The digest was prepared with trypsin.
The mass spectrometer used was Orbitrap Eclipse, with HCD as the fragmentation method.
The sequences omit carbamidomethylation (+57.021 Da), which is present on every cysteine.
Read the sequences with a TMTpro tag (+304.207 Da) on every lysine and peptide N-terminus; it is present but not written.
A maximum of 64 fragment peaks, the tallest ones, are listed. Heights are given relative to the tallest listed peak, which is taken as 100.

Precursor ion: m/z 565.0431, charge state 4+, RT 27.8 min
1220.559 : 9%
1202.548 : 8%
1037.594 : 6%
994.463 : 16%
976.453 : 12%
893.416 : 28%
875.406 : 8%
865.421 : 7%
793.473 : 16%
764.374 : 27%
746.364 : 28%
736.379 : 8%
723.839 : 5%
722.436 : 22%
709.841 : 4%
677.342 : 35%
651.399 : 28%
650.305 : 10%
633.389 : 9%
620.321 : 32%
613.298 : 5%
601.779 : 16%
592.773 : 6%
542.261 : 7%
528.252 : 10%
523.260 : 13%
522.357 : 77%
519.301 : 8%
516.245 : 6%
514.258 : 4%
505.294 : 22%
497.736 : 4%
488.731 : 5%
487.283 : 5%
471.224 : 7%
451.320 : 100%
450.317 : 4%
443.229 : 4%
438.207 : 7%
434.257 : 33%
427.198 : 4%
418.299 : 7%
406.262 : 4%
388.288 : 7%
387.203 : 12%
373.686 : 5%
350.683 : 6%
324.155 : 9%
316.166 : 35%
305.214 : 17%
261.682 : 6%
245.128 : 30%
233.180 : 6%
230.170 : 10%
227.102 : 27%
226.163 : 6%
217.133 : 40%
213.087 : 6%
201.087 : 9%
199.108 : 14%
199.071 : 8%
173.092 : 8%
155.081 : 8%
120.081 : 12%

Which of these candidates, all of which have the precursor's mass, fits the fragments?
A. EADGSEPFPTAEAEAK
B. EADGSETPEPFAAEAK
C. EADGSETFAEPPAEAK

Answer: B, EADGSETPEPFAAEAK.

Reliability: 99%
Ions assigned:
120.081,immonium F
173.092,internal AE-CO
199.108,internal TP
201.087,internal AE
217.133,internal PF-CO
226.163,y1 2+
227.102,internal PE
245.128,internal PF
261.682,y2 2+
305.214,cleaved tag
316.166,internal PFA
324.155,internal PEP
387.203,internal PFAA
406.262,a1
434.257,b1
451.320,y1
471.224,internal PEPF
487.283,b2-H2O
505.294,b2
516.245,internal PFAAE
519.301,y7 2+
522.357,y2
542.261,internal PEPFA
613.298,internal PEPFAA
620.321,b3
633.389,y3-H2O
651.399,y3
677.342,b4
722.436,y4
736.379,a5
746.364,b5-H2O
764.374,b5
793.473,y5
865.421,a6
875.406,b6-H2O
893.416,b6
976.453,b7-H2O
994.463,b7
1037.594,y7
1202.548,b9-H2O
1220.559,b9